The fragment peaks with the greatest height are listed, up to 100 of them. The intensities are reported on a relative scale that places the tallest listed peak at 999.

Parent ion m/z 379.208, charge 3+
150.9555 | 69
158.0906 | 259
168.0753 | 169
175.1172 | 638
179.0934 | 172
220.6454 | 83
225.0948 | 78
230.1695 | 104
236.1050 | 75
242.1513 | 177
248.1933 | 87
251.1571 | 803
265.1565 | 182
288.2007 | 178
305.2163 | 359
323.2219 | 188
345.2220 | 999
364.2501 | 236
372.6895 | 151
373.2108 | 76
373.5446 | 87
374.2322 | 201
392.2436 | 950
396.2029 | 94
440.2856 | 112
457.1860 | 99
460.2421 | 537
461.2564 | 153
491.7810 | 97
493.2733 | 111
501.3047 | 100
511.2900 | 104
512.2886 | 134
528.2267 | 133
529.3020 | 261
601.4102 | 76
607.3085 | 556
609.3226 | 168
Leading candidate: [TMTpro]-SHFDGIR (confidence 99%)
Mods: a TMTpro tag on the N-terminus
Calculated mass: 1134.6106 Da
Explained intensity: 58%
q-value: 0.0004
Labelled peaks:
- 158.0906: y1-NH3
- 175.1172: y1
- 265.1565: b2++
- 288.2007: y2
- 345.2220: y3
- 364.2501: a1
- 372.6895: y6++
- 392.2436: b1
- 396.2029: b4++
- 460.2421: y4
- 501.3047: a2
- 511.2900: b2-H2O
- 529.3020: b2
- 607.3085: y5

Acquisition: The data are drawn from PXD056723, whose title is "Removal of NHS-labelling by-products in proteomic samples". Species in the dataset: Homo sapiens and Bos taurus. The peptides come from proteins digested with trypsin. The spectra come from Orbitrap Ascend, and fragmentation was by HCD.